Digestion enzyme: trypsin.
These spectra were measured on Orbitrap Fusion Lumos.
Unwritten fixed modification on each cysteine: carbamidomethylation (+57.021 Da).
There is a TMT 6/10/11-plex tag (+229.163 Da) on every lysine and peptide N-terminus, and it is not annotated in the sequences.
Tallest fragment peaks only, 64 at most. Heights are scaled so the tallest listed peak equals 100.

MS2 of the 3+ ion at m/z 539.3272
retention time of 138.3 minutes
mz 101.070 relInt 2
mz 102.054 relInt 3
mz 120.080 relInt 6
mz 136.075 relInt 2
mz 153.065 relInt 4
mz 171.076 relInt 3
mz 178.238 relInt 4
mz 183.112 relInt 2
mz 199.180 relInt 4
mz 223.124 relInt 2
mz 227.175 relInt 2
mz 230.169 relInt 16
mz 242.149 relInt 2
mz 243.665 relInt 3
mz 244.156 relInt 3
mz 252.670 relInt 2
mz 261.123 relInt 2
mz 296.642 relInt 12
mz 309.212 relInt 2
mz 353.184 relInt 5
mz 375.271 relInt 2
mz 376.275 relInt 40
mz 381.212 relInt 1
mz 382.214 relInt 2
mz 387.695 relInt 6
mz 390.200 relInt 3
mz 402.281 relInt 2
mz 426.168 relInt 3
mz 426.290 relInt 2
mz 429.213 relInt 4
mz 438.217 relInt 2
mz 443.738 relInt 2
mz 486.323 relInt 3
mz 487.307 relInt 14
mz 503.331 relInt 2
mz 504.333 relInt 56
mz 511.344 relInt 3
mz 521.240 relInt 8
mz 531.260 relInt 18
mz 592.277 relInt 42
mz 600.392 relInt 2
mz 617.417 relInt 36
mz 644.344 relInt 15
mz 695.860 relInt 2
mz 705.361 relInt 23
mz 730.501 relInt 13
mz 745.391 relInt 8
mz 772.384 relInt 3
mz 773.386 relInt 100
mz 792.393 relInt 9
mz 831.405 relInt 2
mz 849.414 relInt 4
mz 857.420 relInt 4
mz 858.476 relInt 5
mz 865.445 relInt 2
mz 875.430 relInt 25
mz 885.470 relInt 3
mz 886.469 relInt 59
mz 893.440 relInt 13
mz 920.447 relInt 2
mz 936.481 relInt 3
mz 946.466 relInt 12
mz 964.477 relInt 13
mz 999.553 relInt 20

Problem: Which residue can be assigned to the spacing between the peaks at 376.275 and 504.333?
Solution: Observed 128.058, residue mass 128.059, matched to glutamine (Q).

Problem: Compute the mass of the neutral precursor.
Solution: (m/z − 1.00728) × 3 = 1614.960 Da.

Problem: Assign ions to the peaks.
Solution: 773.386 (b5), 886.469 (b6), 504.333 (y2), 376.275 (y1), 617.417 (y3), 999.553 (b7), 230.169 (intact tag), 644.344 (b4), 487.307 (a3), 730.501 (y4), 745.391 (a5), 858.476 (a6), 199.180 (int. LL-CO), 244.156 (y2-NH3(2+)), 486.323 (y2-H2O), 102.054 (E immonium), 309.212 (y3(2+)), 227.175 (int. LL), 600.392 (y3-NH3), 242.149 (int. LQ), 252.670 (y2(2+)), 101.070 (Q immonium)

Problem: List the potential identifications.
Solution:
1. DVAEELLLQK, firm, 99%